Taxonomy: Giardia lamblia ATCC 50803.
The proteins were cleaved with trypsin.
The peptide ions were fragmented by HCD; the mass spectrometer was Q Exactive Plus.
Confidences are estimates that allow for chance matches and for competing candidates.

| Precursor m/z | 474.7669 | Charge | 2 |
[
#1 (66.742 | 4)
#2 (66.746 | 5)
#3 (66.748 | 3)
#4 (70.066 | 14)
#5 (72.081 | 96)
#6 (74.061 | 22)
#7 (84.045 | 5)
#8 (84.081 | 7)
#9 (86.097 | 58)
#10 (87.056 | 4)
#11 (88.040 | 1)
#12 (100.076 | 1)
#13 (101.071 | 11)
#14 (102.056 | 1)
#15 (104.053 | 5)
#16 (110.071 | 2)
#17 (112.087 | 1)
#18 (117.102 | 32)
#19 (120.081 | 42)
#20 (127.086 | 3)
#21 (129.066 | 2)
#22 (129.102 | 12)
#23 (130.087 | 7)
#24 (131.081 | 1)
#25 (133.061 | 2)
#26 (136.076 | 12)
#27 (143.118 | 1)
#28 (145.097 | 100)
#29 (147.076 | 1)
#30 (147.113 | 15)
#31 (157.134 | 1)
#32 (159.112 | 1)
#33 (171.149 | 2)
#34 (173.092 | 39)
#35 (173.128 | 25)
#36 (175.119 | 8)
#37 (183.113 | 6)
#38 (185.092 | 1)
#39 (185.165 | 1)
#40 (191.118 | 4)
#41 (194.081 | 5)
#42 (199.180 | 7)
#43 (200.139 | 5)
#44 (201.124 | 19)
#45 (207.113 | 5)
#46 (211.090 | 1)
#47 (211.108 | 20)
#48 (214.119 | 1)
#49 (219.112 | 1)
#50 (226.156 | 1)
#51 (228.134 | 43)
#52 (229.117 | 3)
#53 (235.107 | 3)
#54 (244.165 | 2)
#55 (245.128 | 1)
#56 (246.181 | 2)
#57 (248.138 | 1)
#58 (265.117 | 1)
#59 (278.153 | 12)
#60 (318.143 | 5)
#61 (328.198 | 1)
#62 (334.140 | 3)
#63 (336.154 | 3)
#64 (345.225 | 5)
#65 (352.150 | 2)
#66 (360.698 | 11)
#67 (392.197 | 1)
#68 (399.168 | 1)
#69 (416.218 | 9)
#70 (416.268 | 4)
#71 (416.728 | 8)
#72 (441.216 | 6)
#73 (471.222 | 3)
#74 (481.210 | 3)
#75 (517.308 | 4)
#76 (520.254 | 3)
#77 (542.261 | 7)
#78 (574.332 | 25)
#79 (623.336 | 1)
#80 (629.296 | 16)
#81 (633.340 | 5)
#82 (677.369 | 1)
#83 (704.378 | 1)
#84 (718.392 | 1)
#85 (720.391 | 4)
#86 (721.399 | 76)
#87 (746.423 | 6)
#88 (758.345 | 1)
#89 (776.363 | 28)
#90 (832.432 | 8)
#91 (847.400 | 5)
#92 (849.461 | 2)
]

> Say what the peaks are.
175.119  y1+
345.225  y3+
517.308  y5+
574.332  y6+
721.399  y7+
849.461  y8+
228.134  b2+
328.198  y3-NH3+
704.378  y7-NH3+
832.432  y8-NH3+
211.108  b2-NH3+
200.139  a2+
129.066  internal AG
72.081  immonium V
74.061  immonium T
84.045  immonium Q-NH3
86.097  immonium L/I
101.071  immonium Q
112.087  immonium R-NH3
120.081  immonium F

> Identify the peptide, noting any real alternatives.
VQFGTAGLR
Reliability: confident, 99%
Further peaks fit a co-eluting peptide: TAFSTYMK (2+, m/z 474.73): y1+ 147.113, b2+ 173.092, y2+ 278.153, y3+ 441.216, y4+ 542.261, y5+ 629.296, y6+ 776.363, y7+ 847.400